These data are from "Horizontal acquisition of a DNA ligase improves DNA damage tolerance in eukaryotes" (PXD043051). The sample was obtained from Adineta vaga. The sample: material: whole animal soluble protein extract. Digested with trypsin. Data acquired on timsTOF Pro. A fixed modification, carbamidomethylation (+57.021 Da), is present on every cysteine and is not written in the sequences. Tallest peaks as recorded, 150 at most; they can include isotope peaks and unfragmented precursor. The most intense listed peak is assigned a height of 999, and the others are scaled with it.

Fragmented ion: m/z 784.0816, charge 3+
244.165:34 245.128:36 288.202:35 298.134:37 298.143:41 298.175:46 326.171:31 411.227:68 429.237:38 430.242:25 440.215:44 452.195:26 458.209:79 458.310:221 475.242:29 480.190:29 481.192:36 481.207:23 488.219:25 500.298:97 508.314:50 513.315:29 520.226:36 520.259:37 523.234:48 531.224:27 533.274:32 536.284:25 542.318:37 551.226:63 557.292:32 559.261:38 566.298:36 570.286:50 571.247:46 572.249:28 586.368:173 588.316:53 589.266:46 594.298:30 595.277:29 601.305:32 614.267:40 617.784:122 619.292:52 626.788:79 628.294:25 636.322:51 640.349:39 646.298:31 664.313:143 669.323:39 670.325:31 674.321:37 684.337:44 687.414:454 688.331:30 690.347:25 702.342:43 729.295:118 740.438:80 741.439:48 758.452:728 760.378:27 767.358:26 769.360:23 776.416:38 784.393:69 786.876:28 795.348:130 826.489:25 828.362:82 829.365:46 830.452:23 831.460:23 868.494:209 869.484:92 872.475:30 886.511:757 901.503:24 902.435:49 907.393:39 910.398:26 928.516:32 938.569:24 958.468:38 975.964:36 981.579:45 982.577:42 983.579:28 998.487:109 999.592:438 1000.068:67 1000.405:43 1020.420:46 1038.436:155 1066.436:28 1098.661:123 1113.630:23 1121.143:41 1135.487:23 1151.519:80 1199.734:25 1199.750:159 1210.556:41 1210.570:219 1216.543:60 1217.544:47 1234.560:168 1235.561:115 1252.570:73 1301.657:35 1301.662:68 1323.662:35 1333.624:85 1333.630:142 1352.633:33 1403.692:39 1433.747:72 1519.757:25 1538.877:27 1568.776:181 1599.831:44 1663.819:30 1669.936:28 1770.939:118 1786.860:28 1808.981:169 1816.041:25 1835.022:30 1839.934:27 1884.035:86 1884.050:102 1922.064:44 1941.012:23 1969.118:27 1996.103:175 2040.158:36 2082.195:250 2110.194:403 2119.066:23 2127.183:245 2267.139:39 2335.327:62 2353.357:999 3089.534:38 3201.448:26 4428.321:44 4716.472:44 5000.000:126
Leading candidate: MGSGFALMNELTVIQATQGLLR - 65%; else MGSGFALMNELTVIQATQGLIR - 30%
Neutral mass: 2349.223 Da
Identified fragments for the leading candidate: 288.202 y2, 452.195 a5, 458.310 y4, 480.190 b5, 488.219 internal-LMNE, 500.298 y9²⁺, 523.234 a6, 551.226 b6, 586.368 y5, 646.298 b7-H2O, 664.313 b7, 687.414 y6, 740.438 y7-H2O, 741.439 y7-H2O iso1, 758.452 y7, 767.358 a8, 795.348 b8, 868.494 y8-H2O, 869.484 y8-NH3, 886.511 y8, 981.579 y9-H2O, 982.577 y9-H2O iso1, 983.579 y9-H2O iso2, 999.592 y9, 1020.420 b10-H2O, 1038.436 b10, 1098.661 y10, 1151.519 b11, 1234.560 b12-H2O, 1235.561 b12-H2O iso1, 1252.570 b12, 1333.630 b13-H2O, 1663.819 b16